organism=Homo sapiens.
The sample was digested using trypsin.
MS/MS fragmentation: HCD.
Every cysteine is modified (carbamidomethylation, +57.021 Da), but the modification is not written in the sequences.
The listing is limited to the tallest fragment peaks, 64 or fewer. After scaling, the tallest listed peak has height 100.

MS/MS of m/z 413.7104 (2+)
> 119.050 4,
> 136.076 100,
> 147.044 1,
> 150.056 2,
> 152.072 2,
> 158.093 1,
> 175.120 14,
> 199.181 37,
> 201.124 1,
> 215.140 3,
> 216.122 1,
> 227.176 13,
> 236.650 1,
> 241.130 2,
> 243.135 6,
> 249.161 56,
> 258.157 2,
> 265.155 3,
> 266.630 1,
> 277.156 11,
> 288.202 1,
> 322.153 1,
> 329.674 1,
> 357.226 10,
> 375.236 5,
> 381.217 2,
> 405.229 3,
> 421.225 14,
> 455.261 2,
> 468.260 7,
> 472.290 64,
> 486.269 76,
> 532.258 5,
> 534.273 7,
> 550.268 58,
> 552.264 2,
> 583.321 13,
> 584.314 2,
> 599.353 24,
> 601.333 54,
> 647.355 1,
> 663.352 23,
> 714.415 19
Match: YLEVM[Oxidation]R
Match confidence: fair, 80%
Not ruled out: YIEVM[Oxidation]R [speculative, 20%]
The I/L forms fit the peaks equally well.
Measured neutral mass: 825.406 Da
Ion assignments for the leading candidate:
| m/z | ion |
|---|---|
| 136.08 | immonium Y |
| 158.09 | y1-NH3 |
| 175.12 | y1 |
| 215.14 | internal LE-CO |
| 243.14 | internal LE |
| 249.16 | a2 |
| 258.16 | y2-CH4SO |
| 266.63 | y4-H2O++ |
| 277.16 | b2 |
| 322.15 | y2 |
| 357.23 | y3-CH4SO |
| 421.23 | y3 |
| 486.27 | y4-CH4SO |
| 532.26 | y4-H2O |
| 550.27 | y4 |
| 599.35 | y5-CH4SO |
| 663.35 | y5 |